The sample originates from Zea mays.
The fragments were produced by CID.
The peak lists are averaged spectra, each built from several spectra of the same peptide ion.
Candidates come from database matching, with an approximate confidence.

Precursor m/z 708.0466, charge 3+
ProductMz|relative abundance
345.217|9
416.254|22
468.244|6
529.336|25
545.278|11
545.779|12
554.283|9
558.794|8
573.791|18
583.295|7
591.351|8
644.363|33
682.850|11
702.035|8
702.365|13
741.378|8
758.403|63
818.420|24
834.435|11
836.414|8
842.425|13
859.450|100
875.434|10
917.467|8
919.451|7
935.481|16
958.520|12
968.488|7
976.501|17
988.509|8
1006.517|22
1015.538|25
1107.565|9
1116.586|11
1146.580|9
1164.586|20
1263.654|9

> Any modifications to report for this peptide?
No.

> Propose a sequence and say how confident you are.
AVAIVHNETATGVTNDLAAVR - 99%

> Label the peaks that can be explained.
345.217 -> y3+ | 416.254 -> y4+ | 529.336 -> y5+ | 644.363 -> y6+ | 758.403 -> y7+ | 859.450 -> y8+ | 958.520 -> y9+ | 1015.538 -> y10+ | 1116.586 -> y11+ | 558.794 -> y11++ | 976.501 -> y19++ | 591.351 -> b6+ | 834.435 -> b8+ | 935.481 -> b9+ | 468.244 -> b9++ | 1006.517 -> b10+ | 1107.565 -> b11+ | 554.283 -> b11++ | 1164.586 -> b12+ | 1263.654 -> b13+ | 682.850 -> b14++ | 741.378 -> y7-NH3+ | 842.425 -> y8-NH3+ | 875.434 -> y17-H2O++ | 917.467 -> b9-H2O+ | 988.509 -> b10-H2O+ | 545.278 -> b11-H2O++ | 545.779 -> b11-NH3++ | 1146.580 -> b12-H2O+ | 573.791 -> b12-H2O++ | 702.035 -> precursor-H2O+++ | 702.365 -> precursor-NH3+++

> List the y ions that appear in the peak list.
y3, y4, y5, y6, y7, y8, y9, y10, y11 and y19.

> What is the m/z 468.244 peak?
m/z 468.244 is assigned as b9++, that is, the first 9 residues (AVAIVHNET), charge 2+.

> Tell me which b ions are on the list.
b6, b8, b9, b10, b11, b12, b13 and b14.